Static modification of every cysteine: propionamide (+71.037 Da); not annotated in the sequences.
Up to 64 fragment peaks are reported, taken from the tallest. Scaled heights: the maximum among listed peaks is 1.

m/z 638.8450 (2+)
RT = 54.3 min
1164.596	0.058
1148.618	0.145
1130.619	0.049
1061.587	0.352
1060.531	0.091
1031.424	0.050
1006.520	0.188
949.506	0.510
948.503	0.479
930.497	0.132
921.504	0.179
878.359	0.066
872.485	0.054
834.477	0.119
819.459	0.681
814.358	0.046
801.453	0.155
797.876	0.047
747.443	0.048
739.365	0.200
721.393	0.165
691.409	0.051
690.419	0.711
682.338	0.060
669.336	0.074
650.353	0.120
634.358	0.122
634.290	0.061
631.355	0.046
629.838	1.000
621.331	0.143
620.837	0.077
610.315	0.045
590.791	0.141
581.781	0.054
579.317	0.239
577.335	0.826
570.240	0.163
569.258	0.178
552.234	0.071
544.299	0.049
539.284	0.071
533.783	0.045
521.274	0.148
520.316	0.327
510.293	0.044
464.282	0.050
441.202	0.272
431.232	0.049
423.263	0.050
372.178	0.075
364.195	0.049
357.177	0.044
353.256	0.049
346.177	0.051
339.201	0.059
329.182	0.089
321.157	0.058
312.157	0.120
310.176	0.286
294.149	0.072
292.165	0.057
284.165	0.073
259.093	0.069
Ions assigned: 310.176 y(2); 423.263 y(3); 520.316 y(4); 577.335 y(5); 690.419 y(6); 819.459 y(7); 948.503 y(8); 1061.587 y(9); 1148.618 y(10); 329.182 b(3); 292.165 y(2)-H2O; 801.453 y(7)-H2O; 930.497 y(8)-H2O; 1130.619 y(10)-H2O; 312.157 b(3)-NH3; 441.202 b(4)-NH3; 569.258 b(5)-H2O; 570.240 b(5)-NH3; 682.338 b(6)-H2O; 739.365 b(7)-H2O; 949.506 b(9)-H2O; 629.838 parent-H2O²⁺; 259.093 int EE; 372.178 int LEE; 431.232 int GPIY
Putative IDs:
1) QSLEELGPIYK	99%
Chemical formula: C58H93N13O19; Calculated mass: 1275.6711 Da; Explained intensity: 69%; Bond coverage: 9 of 10; Precursor neutral mass: 1275.675 Da; Residues whose order the peaks leave open: Y10-K11

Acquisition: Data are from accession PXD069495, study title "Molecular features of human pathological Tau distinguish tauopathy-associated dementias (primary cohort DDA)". The sample is from Homo sapiens. The sample: material: cerebral cortex; clinical group: chronic traumatic encephalopathy; extract: sarkosyl-insoluble fraction. Proteolytic enzyme: trypsin. Tandem mass spectra were obtained on timsTOF Pro.